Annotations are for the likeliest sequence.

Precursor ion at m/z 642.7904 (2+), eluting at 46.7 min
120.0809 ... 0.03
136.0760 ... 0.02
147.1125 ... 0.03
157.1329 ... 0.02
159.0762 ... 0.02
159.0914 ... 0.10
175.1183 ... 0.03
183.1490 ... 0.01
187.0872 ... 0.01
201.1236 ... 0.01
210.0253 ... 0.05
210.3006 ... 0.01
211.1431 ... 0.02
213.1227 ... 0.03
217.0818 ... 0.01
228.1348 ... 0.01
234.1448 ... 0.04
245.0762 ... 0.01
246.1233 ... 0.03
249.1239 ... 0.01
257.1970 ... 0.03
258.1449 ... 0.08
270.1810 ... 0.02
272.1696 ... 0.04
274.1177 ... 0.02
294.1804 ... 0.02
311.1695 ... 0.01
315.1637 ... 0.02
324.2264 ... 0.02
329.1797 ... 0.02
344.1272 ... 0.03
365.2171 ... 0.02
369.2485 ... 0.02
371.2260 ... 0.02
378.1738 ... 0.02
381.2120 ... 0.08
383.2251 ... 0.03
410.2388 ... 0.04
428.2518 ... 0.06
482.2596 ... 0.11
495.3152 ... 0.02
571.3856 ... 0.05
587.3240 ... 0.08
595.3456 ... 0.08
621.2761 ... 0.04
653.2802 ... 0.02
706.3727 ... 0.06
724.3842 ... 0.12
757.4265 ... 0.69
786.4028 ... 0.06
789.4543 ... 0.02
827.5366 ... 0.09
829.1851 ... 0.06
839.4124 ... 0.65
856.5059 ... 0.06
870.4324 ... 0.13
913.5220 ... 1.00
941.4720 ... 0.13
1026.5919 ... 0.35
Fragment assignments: 147.11 = y_1 +K, 234.14 = y_2 +S, 381.21 = y_3 +F, 482.26 = y_4 +T, 595.35 = y_5 +L, 724.38 = y_6 +E, 839.41 = y_7 +D, 706.37 = y_6-H2O, 120.08 = imm F, 159.09 = imm W
Sequence: GDSWDELTFSK (prob. 0.99)
Chemical formula: C57H81N13O21; Calculated mass: 1283.5670 Da; Intensity explained: 26%; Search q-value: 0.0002; Protein: Pherophorin domain-containing protein (CHLRE_09g396100v5, A0A2K3DD77); Residues: 110-120; Species: Chlamydomonas reinhardtii
Apparently also in the isolation window: SAVLGVLGGGQLGR [z=2] - 159.08 = b_2, 175.12 = y_1, 258.14 = b_3, 371.23 = b_4, 428.25 = b_5, 587.32 = y_6, 757.43 = y_8, 913.52 = y_10

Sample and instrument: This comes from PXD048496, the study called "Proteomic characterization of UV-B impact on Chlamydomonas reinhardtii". The sample under study is from Chlamydomonas reinhardtii. Sample details: material: cells, membrane-enriched pellet; treatment: UV-B; time: 16 h; medium: High Salt Medium. Digest: trypsin. Recorded on Q Exactive HF.